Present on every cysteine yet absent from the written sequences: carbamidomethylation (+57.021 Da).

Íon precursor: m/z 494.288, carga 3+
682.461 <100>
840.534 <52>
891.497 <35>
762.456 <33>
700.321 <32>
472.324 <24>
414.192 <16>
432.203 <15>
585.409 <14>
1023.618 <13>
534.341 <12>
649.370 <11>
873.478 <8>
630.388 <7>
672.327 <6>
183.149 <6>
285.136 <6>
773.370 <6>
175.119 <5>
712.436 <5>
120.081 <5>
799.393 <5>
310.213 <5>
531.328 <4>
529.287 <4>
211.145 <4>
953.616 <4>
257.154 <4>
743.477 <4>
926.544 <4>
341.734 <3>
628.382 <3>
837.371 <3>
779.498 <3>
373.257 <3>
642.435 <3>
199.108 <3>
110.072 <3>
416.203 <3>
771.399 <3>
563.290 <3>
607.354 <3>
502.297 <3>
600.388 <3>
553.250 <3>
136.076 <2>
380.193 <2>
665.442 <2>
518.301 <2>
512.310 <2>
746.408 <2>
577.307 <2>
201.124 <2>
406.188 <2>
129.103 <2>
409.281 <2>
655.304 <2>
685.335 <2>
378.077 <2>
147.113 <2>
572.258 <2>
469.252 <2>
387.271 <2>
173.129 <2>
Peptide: HFFPNGVPIVVVR (prob. 99%)
Monoisotopic mass: 1479.8351 Da
Share of listed intensity explained: 49%
Bond coverage: 8 of 12
Source protein: Rhoptry protein ROP12 (BN1205_045220, B9QFH2)
Location: 213-225
Order not shown by the fragments: H1-F2, P4-G6
Ion assignments: 110.072: imm H | 120.081: imm F | 175.119: y1 | 183.149: int PI-CO | 211.145: int PI | 285.136: b2 | 310.213: int VPI | 341.734: y6++ | 373.257: y3 | 409.281: int VPIV | 414.192: b3-H2O | 432.203: b3 | 472.324: y4 | 585.409: y5 | 665.442: y6-NH3 | 672.327: a6 | 682.461: y6 | 700.321: b6 | 771.399: a7 | 799.393: b7

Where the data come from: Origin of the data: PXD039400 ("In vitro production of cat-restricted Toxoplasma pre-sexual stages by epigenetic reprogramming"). Organisms in this study: Homo sapiens and Toxoplasma gondii RH. Recorded for this sample: strain: RH AP2XII-1 mAID / AP2XI-2 mAID; material: infected human foreskin fibroblast cells; genotype: AP2XII-1 and AP2XI-2 conditional double knockdown (auxin-inducible degron); treatment: indole-3-acetic acid (AP2 depletion); time: 48 h; medium: DMEM with 10% fetal bovine serum. Digested with trypsin. Spectra from Q Exactive HF.